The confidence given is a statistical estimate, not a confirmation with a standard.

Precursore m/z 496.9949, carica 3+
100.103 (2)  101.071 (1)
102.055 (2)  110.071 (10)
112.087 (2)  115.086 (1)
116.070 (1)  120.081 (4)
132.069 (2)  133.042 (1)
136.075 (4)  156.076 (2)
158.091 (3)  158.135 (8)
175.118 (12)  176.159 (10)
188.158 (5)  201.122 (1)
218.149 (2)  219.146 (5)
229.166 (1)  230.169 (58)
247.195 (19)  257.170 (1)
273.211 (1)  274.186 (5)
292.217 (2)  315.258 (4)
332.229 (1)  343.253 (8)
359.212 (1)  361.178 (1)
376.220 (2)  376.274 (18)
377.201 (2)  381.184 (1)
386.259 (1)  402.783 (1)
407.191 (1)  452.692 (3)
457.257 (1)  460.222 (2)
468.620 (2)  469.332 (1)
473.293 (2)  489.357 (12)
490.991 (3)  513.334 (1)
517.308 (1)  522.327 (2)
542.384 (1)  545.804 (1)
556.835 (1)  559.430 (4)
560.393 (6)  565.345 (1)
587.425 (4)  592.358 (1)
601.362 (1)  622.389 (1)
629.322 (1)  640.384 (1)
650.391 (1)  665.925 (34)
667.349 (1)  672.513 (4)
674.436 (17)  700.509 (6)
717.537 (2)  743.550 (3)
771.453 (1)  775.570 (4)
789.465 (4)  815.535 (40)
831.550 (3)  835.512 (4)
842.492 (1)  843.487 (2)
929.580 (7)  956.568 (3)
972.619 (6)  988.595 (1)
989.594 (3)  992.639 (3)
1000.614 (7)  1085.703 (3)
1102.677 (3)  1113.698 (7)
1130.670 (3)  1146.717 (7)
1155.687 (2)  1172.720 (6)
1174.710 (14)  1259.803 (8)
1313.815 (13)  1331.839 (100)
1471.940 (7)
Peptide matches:
1. [+229.1629]-LK[+229.1629]DNALK[+229.1629] - very high
Monoisotopic mass: 1487.9644 Da | Cleavages seen: 6 of 6 | Organism: Nematostella vectensis | Precursor neutral mass: 1487.963 Da | Order taken from the database: none
Peak labels: 376.274 = y1, 489.357 = y2, 560.393 = y3, 674.436 = y4, 789.465 = y5, 1146.717 = y6, 343.253 = b1, 700.509 = b2, 815.535 = b3, 929.580 = b4, 1000.614 = b5, 1113.698 = b6, 542.384 = y3-H2O, 771.453 = y5-H2O, 565.345 = y6-NH3 2+, 315.258 = a1, 672.513 = a2, 972.619 = a5, 1085.703 = a6, 490.991 = precursor-H2O 3+, 230.169 = cleaved tag

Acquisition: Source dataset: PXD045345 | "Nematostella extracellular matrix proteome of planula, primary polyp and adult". Organism of origin: Nematostella vectensis. Sample conditions: material: decellularized mesoglea (extracellular matrix). Enzyme: trypsin. Acquisition instrument: Q Exactive.